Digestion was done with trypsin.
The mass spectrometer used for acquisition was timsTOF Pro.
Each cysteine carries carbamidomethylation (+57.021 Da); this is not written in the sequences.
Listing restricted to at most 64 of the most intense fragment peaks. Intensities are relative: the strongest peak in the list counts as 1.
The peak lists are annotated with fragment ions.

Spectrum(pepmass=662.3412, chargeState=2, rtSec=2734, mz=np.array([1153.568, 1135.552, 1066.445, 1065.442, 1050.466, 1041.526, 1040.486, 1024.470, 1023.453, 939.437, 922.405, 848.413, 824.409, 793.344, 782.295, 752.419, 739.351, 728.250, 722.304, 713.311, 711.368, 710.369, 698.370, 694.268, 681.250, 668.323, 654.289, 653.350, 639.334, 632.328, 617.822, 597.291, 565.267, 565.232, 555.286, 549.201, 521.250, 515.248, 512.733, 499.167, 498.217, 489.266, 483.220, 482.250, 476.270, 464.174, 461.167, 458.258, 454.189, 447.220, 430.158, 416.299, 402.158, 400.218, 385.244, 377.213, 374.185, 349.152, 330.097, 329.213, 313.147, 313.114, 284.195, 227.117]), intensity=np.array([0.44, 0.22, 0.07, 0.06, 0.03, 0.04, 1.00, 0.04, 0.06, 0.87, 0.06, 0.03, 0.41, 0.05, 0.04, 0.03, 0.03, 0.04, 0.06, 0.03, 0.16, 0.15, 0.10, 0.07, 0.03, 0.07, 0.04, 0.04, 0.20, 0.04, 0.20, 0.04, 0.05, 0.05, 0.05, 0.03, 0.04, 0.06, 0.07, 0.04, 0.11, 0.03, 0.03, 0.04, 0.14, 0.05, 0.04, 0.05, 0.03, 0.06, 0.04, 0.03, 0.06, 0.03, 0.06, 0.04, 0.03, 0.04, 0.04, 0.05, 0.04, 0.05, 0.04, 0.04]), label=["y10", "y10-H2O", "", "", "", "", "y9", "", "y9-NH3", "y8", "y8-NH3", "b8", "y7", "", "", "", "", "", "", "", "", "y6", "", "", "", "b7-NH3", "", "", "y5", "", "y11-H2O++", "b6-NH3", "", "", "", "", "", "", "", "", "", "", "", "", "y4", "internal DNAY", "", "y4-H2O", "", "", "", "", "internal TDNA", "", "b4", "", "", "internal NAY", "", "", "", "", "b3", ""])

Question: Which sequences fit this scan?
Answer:
#1 AVLTDNAYESLK (confidence 0.99)